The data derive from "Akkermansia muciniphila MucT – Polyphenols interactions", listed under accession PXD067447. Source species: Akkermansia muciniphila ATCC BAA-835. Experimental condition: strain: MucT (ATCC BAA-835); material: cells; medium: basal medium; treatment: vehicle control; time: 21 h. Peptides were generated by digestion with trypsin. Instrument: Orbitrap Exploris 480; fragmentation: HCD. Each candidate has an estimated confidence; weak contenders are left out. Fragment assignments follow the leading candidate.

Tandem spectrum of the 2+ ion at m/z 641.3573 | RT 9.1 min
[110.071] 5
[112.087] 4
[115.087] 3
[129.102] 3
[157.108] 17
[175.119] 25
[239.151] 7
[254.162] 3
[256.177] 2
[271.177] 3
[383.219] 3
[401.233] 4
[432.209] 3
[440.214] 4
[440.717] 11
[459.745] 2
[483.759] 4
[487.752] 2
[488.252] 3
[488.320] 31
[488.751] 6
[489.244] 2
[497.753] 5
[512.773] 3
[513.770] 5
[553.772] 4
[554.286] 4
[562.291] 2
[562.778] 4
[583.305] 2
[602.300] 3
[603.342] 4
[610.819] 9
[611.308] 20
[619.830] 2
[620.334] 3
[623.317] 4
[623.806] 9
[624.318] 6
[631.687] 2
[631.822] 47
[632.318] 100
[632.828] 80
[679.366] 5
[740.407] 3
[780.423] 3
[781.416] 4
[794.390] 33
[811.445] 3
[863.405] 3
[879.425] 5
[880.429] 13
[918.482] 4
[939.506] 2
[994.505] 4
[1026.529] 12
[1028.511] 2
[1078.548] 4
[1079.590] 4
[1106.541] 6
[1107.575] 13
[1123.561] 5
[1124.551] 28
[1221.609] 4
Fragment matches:
m/z 175.119: y(1) +R
m/z 488.320: y(4) +SIL
m/z 603.342: y(5) +D
m/z 740.407: y(6) +H
m/z 811.445: y(7) +A
m/z 939.506: y(8) +Q
m/z 1026.529: y(9) +S
m/z 513.770: y(9)++
m/z 256.177: b(2) +VR
m/z 679.366: b(6)
m/z 794.390: b(7) +D
m/z 994.505: b(9) +SI
m/z 497.753: b(9)++
m/z 1107.575: b(10) +L
m/z 157.108: y(1)-H2O
m/z 271.177: y(2)-NH3
m/z 583.305: y(10)-NH3++
m/z 239.151: b(2)-NH3
m/z 863.405: b(8)-H2O
m/z 432.209: b(8)-H2O++
m/z 488.751: b(9)-H2O++
m/z 489.244: b(9)-NH3++
m/z 1079.590: a(10)
m/z 110.071: imm. H
m/z 112.087: imm. R-NH3
Leading candidate: VRSQAHDSILR (firm, 99%)
Protein's organism: Akkermansia muciniphila
Precursor neutral mass: 1280.700 Da
Residues whose order the peaks leave open: V1-R2, S8-I9